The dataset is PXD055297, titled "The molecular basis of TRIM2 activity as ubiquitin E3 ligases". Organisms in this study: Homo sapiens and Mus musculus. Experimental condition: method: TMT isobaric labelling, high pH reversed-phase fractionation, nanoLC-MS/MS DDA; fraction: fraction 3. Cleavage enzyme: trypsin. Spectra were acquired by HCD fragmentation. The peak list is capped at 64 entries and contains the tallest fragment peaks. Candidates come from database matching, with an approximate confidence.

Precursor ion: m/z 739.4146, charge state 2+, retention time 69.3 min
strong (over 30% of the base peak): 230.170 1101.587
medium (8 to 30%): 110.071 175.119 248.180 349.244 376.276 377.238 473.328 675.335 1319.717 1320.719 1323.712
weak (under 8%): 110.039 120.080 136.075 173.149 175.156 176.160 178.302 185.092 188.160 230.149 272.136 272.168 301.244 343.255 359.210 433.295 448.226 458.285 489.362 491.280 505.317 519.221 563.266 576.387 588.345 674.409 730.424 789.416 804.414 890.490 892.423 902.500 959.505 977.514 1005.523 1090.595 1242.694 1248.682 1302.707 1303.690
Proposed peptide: (+229.16)-FPSISESLVNR (0.99)
Chemical formula: C63[13C]4H109N16[15N]O20
Calculated mass: 1476.8139 Da
Precursor mass error: +0.5 ppm
Intensity explained: 50%
From protein: Rho guanine nucleotide exchange factor 11 (Arhgef11, Q68FM7)
Location: 270-280
Taxon: Mus musculus
Measured neutral mass: 1476.815 Da
Marked peaks:
* 175.119 = y1
* 588.345 = y5
* 804.414 = y7
* 1101.587 = y10
* 377.238 = b1
* 674.409 = b4
* 890.490 = b6
* 977.514 = b7
* 1090.595 = b8
* 1303.690 = b10
* 272.136 = y2-NH3
* 959.505 = b7-H2O
* 349.244 = a1
* 120.080 = imm F
* 230.170 = cleaved tag